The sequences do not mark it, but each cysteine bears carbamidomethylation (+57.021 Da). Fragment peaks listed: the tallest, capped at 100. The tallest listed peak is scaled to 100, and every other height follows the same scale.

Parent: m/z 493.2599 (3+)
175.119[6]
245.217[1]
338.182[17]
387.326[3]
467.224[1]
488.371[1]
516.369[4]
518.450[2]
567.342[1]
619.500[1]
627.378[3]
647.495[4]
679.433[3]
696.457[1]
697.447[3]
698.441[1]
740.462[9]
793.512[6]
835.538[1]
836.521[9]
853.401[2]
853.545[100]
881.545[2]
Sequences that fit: unassigned
Observed mass: 1476.758 Da

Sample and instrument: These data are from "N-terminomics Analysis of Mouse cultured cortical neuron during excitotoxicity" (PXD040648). This one is from Mus musculus. The study asks which neuronal proteins are proteolytically processed during glutamate-induced excitotoxicity, using N-terminomics (TAILS) on cultured mouse cortical neurons. Untreated neurons and neurons treated with 100 µM glutamate, with or without 20 µM calpeptin, for 30 or 240 min were differentially dimethyl-labelled and combined 1:1, in three biological replicates. These runs appear to be fractions of a calpeptin plus glutamate, 240 min, replicate 3 mix. The sample: strain: C57BL/6; material: primary cortical neurons (embryonic, 7 days in vitro); medium: neurobasal medium with B27; extract: N-terminal peptide enrichment (TAILS); fraction: fraction 1. Enzyme: trypsin. Acquisition: HCD on LTQ Orbitrap.